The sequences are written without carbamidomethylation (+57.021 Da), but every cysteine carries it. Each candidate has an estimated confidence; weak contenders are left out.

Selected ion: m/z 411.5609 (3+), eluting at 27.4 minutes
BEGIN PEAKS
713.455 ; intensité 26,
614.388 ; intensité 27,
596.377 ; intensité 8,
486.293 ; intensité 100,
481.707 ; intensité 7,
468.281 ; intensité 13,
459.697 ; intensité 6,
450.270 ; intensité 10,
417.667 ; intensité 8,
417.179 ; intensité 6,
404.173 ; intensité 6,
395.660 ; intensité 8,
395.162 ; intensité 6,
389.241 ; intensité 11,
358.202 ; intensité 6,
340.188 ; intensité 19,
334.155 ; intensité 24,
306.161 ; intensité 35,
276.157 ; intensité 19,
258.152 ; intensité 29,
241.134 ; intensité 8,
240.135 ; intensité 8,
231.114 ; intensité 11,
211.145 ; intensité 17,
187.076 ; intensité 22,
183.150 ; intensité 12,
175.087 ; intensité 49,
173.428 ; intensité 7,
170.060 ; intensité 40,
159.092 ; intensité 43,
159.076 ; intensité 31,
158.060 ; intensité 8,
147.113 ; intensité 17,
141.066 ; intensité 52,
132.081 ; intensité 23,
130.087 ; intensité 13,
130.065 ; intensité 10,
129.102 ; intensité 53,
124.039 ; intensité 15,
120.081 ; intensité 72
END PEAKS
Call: GEFWVKPLEK, probability 0.99
Modified residues: none; Intensity explained: 62%; Protein match: Outer membrane autotransporter barrel domain protein (HMPREF0397_1639, D5REK4); Location: 88-97; Taxon: Fusobacterium nucleatum; Neutral mass: 1231.661 Da; Residues the ladder does not order: G1-F3
Labelled peaks:
BEGIN PEAKS
713.455 ; intensité 26 <y6>,
614.388 ; intensité 27 <y5>,
596.377 ; intensité 8 <y5-H2O>,
486.293 ; intensité 100 <y4>,
481.707 ; intensité 7 <n/a>,
468.281 ; intensité 13 <y4-H2O>,
459.697 ; intensité 6 <n/a>,
450.270 ; intensité 10 <y7++>,
417.667 ; intensité 8 <n/a>,
417.179 ; intensité 6 <n/a>,
404.173 ; intensité 6 <n/a>,
395.660 ; intensité 8 <n/a>,
395.162 ; intensité 6 <n/a>,
389.241 ; intensité 11 <y3>,
358.202 ; intensité 6 <n/a>,
340.188 ; intensité 19 <internal PLE>,
334.155 ; intensité 24 <internal FW>,
306.161 ; intensité 35 <internal FW-CO>,
276.157 ; intensité 19 <y2>,
258.152 ; intensité 29 <n/a>,
241.134 ; intensité 8 <n/a>,
240.135 ; intensité 8 <n/a>,
231.114 ; intensité 11 <n/a>,
211.145 ; intensité 17 <internal PL>,
187.076 ; intensité 22 <n/a>,
183.150 ; intensité 12 <internal PL-CO>,
175.087 ; intensité 49 <n/a>,
173.428 ; intensité 7 <n/a>,
170.060 ; intensité 40 <n/a>,
159.092 ; intensité 43 <immonium W>,
159.076 ; intensité 31 <a2>,
158.060 ; intensité 8 <n/a>,
147.113 ; intensité 17 <y1>,
141.066 ; intensité 52 <n/a>,
132.081 ; intensité 23 <n/a>,
130.087 ; intensité 13 <y1-NH3>,
130.065 ; intensité 10 <n/a>,
129.102 ; intensité 53 <y1-H2O>,
124.039 ; intensité 15 <n/a>,
120.081 ; intensité 72 <immonium F>
END PEAKS

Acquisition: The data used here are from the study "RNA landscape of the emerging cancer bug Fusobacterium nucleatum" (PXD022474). Source species: Fusobacterium nucleatum subsp. nucleatum ATCC 23726. Conditions of this sample: strain: ATCC 23726. Protein digestion was performed with trypsin. Instrument = Orbitrap Fusion; fragmentation = HCD.